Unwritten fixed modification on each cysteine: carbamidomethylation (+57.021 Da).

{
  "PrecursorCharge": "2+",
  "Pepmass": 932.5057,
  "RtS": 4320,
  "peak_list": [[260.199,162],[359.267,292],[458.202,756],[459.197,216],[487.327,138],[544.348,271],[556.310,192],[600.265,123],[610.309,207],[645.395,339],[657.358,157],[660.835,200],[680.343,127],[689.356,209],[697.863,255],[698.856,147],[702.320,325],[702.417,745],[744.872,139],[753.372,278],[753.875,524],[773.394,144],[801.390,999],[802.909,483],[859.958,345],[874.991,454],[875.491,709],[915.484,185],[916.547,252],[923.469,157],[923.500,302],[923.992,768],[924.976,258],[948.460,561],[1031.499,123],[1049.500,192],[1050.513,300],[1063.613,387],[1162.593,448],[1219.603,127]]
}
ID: DRGEPFVFTIGTGQVIK
Probability correct: 0.99
Alternatives: none in contention
Mods: none
Chemical formula: C85H134N22O25
Mass error: +4.2 ppm
Intensity explained: 76%
Bonds covered: 12 of 16
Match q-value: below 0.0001
Precursor neutral mass: 1862.997 Da
Residues whose order the peaks leave open: R2-E4, P5-F6, I16-K17
Peak labels:
* 260.20 = y2+
* 359.27 = y3+
* 487.33 = y4+
* 544.35 = y5+
* 645.40 = y6+
* 702.42 = y7+
* 916.55 = y9+
* 1063.61 = y10+
* 874.99 = y16++
* 458.20 = b4+
* 702.32 = b6+
* 801.39 = b7+
* 948.46 = b8+
* 1049.50 = b9+
* 1162.59 = b10+
* 1219.60 = b11+
* 610.31 = b11++
* 660.84 = b12++
* 753.37 = b14++
* 802.91 = b15++
* 1031.50 = b9-H2O+
* 680.34 = b13-H2O++
* 744.87 = b14-NH3++
* 773.39 = a7+
* 923.50 = parent-H2O++
* 923.99 = parent-NH3++
* 875.49 = y16++ isotope

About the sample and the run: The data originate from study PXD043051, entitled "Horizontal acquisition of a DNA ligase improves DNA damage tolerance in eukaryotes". In terms of species, the sample is from Adineta vaga. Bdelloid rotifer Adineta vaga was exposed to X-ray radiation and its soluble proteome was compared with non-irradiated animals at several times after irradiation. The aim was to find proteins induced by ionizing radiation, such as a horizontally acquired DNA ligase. Sample conditions: material: whole animal soluble protein extract. Proteolysis: trypsin. Instrument for these spectra: timsTOF Pro.